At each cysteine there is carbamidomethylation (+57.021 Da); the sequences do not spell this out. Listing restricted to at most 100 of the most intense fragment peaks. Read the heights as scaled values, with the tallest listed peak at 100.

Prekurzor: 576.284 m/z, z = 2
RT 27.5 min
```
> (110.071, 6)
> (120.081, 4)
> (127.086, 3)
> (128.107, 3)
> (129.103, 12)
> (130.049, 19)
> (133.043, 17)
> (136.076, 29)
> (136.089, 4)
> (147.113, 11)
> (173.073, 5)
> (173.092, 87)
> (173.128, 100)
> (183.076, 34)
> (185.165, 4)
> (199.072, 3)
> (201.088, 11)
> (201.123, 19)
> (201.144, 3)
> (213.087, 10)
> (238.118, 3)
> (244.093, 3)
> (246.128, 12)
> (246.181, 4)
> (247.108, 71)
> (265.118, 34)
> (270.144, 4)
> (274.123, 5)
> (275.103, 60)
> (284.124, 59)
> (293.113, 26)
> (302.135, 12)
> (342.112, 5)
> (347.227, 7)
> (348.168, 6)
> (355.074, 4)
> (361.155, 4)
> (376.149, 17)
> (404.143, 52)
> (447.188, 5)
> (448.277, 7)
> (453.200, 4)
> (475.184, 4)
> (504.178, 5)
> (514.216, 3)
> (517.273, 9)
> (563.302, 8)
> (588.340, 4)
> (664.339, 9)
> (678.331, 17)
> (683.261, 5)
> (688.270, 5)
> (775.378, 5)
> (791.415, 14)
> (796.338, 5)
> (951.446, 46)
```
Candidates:
1. TVCLDDTTVK, 99%
PTMs: only the fixed ones
Formula: C47H82N12O19S
Calculated mass: 1150.5540 Da
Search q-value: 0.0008
Precursor neutral mass: 1150.553 Da
Specificity: one end was not made by the enzyme
Residues the ladder does not order: T1-V2
Matched peaks: 129.103 [y1-H2O], 133.043 [imm. C(cam)], 147.113 [y1], 173.128 [a2], 201.123 [b2], 246.181 [y2], 347.227 [y3], 361.155 [b3], 448.277 [y4], 504.178 [internal CLDD], 563.302 [y5], 678.331 [y6], 791.415 [y7], 951.446 [y8]

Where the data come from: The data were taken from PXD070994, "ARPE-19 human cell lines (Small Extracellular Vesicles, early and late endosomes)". Sample: Homo sapiens. The study asks how LAMP2A, whose levels decline with aging, affects endosomal maturation, the protein content of endosomes and the exosome pathway in retinal pigment epithelial cells. Wild-type and knockout ARPE-19 cells were compared by label-free proteomics of small extracellular vesicles, early endosomes and late endosomes. Recorded for this sample: strain: ARPE-19; material: small extracellular vesicles. Cleaved with trypsin. Note that the instrument was Q Exactive HF.